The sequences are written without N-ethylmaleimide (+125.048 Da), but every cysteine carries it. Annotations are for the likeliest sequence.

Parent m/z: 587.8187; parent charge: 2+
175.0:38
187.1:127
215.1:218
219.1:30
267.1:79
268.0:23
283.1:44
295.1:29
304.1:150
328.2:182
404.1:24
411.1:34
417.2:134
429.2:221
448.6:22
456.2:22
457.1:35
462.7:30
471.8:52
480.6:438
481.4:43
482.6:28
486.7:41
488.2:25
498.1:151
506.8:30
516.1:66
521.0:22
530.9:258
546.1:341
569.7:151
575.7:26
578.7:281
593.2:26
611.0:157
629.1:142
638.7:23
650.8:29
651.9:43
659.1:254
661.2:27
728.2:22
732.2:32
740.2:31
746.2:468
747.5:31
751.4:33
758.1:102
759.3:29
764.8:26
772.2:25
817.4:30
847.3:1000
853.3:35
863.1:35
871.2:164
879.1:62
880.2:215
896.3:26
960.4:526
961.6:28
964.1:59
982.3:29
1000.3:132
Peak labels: y1 +R = 175.0 | y2 +E = 304.1 | y3 +L = 417.2 | y4 +E = 546.1 | y5 +L = 659.1 | y6 +S = 746.2 | y7 +T = 847.3 | y8 +I = 960.4 | y8(2+) = 480.6 | b2 +DV = 215.1 | b3 +I = 328.2 | b4 +T = 429.2 | b5 +S = 516.1 | b6 +L = 629.1 | b7 +E = 758.1 | b8 +L = 871.2 | b9 +E = 1000.3 | y6-18 = 728.2 | b4-18 = 411.1 | b5-18 = 498.1 | b6-18 = 611.0 | b7-18 = 740.2 | b8-18 = 853.3 | b9-18 = 982.3 | a2 = 187.1 | parent-18(2+) = 578.7 | b7 iso1 = 759.3 | y8 iso1 = 961.6
Peptide matches: {"DVITSLELER": "99%"}
PTMs: none
Precursor mass error: -1.1 ppm
Matched intensity: 76%
Cleavages seen: 8 of 9
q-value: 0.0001
Neutral mass: 1173.623 Da

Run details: Proteolysis: trypsin. The peptide ions were fragmented by CID; the mass spectrometer was Orbitrap Fusion Lumos. Expect fragment mass errors of up to 0.5 m/z.